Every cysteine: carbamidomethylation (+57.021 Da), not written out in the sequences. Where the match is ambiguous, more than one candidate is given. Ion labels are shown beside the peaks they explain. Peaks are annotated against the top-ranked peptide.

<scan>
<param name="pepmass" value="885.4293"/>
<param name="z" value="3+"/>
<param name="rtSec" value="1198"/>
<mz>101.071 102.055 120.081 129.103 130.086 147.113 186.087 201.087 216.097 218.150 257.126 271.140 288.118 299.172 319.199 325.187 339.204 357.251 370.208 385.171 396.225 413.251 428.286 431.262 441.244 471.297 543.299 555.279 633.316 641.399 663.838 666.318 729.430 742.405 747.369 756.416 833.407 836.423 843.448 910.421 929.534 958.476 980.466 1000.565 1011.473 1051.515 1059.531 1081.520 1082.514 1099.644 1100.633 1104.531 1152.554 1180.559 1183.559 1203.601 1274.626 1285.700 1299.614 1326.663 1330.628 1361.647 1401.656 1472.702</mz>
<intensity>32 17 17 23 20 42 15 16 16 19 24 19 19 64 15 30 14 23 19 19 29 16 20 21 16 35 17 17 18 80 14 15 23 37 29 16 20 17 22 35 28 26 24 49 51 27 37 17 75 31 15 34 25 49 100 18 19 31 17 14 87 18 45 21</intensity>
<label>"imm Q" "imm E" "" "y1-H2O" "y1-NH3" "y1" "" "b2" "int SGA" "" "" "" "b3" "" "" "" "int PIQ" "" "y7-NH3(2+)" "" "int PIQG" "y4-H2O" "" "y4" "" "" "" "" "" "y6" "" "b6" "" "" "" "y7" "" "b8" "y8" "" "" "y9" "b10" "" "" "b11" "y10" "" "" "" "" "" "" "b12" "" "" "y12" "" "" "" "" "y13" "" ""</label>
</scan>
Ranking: {"AESLHQGLSGAELSNTTDSDPIQGVK": "fairly confident"}
PTMs: none | Calculated monoisotopic mass: 2653.2831 Da | Precursor error: -6.4 ppm | Species: Vibrio cholerae | Precursor neutral mass: 2653.266 Da
Likely interfering peptide: LGQAAFTATYNNAETAK (2+), giving y2 218.150, b3 299.172, y3 319.199, b5 441.244, y6 633.316, y8 910.421, y9 1011.473, y10 1082.514, y11 1183.559, y12 1330.628, y13 1401.656, y14 1472.702

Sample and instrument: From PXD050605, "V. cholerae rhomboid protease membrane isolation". In terms of species, the sample is from Vibrio cholerae O1 biovar El Tor str. N16961. The sample: strain: N16961; material: membrane fraction; fraction: gel band 10. Proteins were proteolysed with trypsin. Mass spectrometer: Orbitrap Fusion Lumos.